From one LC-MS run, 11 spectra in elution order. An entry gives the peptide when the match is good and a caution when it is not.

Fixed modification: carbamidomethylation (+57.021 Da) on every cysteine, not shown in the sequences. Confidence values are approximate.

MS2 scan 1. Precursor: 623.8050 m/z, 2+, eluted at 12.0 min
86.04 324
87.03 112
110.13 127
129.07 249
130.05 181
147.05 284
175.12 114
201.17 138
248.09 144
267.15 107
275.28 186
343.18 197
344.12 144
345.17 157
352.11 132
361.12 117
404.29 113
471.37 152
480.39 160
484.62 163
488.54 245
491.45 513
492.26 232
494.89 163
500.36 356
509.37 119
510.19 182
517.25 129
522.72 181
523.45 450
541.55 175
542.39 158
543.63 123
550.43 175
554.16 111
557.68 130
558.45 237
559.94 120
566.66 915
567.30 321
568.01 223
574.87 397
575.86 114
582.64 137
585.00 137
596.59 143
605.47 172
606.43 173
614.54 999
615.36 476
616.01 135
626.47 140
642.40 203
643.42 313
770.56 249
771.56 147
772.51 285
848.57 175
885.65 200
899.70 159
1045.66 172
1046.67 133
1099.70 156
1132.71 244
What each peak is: none
Top candidate: unassigned

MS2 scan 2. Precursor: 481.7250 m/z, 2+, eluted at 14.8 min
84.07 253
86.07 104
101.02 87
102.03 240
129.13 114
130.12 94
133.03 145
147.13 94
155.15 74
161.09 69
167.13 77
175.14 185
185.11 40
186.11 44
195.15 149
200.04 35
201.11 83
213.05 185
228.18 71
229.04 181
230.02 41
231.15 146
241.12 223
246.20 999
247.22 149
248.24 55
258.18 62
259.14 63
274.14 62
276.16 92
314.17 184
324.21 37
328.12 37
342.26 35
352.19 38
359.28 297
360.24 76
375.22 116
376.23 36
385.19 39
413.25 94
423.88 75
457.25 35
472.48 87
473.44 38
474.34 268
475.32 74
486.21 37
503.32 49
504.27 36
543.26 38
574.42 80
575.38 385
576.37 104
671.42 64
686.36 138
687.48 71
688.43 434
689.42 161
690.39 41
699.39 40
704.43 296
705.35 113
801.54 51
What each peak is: none
Top candidate: unassigned

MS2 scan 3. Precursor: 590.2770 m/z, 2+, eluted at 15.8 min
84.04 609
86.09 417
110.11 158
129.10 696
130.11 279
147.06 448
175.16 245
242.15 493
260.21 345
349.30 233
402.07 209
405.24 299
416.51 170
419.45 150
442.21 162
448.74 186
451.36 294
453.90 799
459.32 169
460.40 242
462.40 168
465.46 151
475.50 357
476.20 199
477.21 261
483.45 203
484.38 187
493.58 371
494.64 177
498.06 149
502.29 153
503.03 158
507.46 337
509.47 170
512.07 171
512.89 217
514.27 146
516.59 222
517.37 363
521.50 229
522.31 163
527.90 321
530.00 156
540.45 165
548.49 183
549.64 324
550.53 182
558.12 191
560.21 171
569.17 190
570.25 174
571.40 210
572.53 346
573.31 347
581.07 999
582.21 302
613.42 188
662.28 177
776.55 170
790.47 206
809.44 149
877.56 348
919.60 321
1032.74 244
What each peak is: none
Top candidate: no peptide assigned

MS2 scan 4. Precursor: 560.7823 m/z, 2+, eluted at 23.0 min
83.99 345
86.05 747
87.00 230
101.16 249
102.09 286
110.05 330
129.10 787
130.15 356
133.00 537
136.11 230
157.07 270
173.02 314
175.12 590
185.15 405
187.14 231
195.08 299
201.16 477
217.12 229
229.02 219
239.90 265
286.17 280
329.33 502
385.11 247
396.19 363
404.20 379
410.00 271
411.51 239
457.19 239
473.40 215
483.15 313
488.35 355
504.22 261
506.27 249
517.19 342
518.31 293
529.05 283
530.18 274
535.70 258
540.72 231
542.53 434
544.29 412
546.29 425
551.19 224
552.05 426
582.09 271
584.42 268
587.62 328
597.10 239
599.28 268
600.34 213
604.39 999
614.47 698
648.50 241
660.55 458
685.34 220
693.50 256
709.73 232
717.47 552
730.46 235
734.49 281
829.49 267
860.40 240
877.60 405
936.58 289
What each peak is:
175.12,y1
329.33,y3
457.19,y4
604.39,y5
936.58,y8
504.22,y9++
185.15,b2
517.19,b5
157.07,a2 or y1-H2O
552.05,precursor-H2O++
Top candidate: IANAM(+15.99)FQPGR (90%)
Mass error: +0.5 ppm
Bonds covered: 6 of 9
Organism: Toxoplasma gondii

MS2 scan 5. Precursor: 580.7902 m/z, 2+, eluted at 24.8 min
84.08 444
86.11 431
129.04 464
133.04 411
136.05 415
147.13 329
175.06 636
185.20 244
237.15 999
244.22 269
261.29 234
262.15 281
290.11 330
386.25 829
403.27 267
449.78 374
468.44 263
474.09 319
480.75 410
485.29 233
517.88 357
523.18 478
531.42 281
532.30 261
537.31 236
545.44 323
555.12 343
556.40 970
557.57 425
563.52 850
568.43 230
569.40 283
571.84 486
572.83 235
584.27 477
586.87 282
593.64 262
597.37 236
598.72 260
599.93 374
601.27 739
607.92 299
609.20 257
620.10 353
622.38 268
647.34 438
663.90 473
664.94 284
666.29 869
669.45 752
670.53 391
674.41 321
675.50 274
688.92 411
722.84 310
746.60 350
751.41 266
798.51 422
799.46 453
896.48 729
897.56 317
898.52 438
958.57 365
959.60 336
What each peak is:
386.25,y4
485.29,y5
556.40,y6
669.45,y7
798.51,y8
958.57,y9
185.20,b2-H2O
175.06,y1 or a2
571.84,precursor-H2O++
86.11,imm(L/I)
557.57,y6 isotope
670.53,y7 isotope
Top candidate: TTCEIAVGPGR (98%)
Mass error: +0.2 ppm
Bonds covered: 6 of 10
Organism: Toxoplasma gondii

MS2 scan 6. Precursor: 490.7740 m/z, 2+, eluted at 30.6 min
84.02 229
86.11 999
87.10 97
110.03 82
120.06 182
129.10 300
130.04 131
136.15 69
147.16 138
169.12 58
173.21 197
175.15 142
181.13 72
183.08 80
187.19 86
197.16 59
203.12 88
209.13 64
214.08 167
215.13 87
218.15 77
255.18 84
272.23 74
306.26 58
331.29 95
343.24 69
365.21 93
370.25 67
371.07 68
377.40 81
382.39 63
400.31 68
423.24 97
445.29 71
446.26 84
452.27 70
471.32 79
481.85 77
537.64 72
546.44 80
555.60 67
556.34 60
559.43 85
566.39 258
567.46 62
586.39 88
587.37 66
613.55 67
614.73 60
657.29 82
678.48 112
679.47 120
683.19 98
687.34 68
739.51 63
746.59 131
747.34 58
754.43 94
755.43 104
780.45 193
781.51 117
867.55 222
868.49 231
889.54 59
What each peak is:
147.16,y1
218.15,y2
365.21,y3
452.27,y4
566.39,y5
679.47,y6
780.45,y7
867.55,y8
129.10,y1-H2O
183.08,b2-H2O
173.21,a2
481.85,precursor-H2O++
120.06,imm(F)
567.46,y5 isotope
781.51,y7 isotope
Top candidate: ISTINSFAK (99%)
Mass error: -0.4 ppm
Bonds covered: 8 of 8
Organism: Toxoplasma gondii

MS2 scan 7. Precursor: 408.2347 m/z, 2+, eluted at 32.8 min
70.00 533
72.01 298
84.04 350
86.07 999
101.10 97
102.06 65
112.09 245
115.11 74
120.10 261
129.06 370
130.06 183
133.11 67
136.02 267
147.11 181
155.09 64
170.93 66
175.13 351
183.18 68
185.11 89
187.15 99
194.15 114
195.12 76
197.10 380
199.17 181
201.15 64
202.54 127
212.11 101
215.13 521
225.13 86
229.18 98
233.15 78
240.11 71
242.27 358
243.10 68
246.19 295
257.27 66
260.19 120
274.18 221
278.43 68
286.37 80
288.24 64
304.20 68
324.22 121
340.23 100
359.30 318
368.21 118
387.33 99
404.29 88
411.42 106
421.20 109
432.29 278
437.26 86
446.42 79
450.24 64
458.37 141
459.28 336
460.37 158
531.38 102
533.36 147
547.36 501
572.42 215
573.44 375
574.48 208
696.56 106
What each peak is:
175.13,y1
246.19,y2
359.30,y3
458.37,y4
573.44,y5
229.18,y2-NH3
225.13,b2-H2O
340.23,b3-H2O
215.13,a2
72.01,imm(V)
86.07,imm(L/I)
Top candidate: ELDVIAR (80%)

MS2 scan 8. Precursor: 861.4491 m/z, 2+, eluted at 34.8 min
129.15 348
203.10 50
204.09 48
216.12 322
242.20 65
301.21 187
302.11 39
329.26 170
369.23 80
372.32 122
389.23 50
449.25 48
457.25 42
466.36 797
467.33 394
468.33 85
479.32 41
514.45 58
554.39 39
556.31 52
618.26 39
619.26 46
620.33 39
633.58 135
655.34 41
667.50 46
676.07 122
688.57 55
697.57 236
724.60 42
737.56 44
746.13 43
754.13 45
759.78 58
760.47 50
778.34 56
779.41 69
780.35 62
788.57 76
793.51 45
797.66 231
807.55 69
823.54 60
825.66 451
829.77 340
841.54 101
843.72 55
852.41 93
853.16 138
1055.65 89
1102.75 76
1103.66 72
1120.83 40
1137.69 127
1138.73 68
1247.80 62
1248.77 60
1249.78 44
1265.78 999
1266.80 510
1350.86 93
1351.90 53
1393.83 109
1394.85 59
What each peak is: none
Top candidate: no peptide assigned

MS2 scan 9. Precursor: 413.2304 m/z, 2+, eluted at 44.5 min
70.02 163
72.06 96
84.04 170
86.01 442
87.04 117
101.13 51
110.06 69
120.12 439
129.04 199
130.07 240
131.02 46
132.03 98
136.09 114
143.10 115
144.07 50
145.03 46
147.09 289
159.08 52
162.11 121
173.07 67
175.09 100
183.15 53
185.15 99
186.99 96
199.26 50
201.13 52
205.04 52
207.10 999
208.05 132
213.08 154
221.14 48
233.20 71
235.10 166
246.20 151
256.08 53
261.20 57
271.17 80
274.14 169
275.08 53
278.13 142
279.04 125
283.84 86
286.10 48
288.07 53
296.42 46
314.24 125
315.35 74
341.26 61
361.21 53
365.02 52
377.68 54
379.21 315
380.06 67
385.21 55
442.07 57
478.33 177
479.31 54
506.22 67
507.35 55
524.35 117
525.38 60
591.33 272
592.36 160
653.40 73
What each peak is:
147.09,y1
278.13,y2
379.21,y3
478.33,y4
591.33,y5
235.10,b2
129.04,y1-H2O
130.07,y1-NH3
261.20,y2-NH3
207.10,a2
72.06,imm(V)
86.01,imm(L/I)
120.12,imm(F)
380.06,y3 isotope
479.31,y4 isotope
Top candidate: SFLVTMK (90%)
Mass error: -0.4 ppm
Bonds covered: 5 of 6
Organism: Toxoplasma gondii

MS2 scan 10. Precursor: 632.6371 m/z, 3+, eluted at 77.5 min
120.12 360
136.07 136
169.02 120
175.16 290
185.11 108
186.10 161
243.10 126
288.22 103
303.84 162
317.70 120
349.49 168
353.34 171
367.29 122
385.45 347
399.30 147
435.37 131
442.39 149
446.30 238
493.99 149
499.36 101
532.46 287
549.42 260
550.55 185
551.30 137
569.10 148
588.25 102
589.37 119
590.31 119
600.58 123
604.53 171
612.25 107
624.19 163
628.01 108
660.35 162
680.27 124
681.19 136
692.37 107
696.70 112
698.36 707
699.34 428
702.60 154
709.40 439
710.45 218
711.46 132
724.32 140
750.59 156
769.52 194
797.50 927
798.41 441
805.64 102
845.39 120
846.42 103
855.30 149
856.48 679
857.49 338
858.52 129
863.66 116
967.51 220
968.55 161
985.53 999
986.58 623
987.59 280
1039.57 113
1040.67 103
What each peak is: none
Top candidate: no confident match

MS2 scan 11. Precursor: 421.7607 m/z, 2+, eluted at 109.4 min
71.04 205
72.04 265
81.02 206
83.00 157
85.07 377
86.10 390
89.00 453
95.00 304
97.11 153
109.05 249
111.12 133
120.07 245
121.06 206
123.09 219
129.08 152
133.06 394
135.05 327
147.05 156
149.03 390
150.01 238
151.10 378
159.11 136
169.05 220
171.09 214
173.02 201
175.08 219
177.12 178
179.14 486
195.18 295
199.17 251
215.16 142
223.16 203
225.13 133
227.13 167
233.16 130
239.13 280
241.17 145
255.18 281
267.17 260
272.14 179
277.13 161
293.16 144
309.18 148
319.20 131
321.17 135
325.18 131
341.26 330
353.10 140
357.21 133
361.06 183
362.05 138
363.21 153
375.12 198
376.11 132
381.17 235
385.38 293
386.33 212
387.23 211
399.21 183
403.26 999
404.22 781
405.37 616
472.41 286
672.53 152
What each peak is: none
Top candidate: unassigned

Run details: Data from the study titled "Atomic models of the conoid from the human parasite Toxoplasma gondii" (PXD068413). Species sampled: Toxoplasma gondii. Proteins were proteolysed with trypsin. Mass spectrometer used: Orbitrap Eclipse. Fragments were measured at unit resolution, so match them within 0.5 m/z.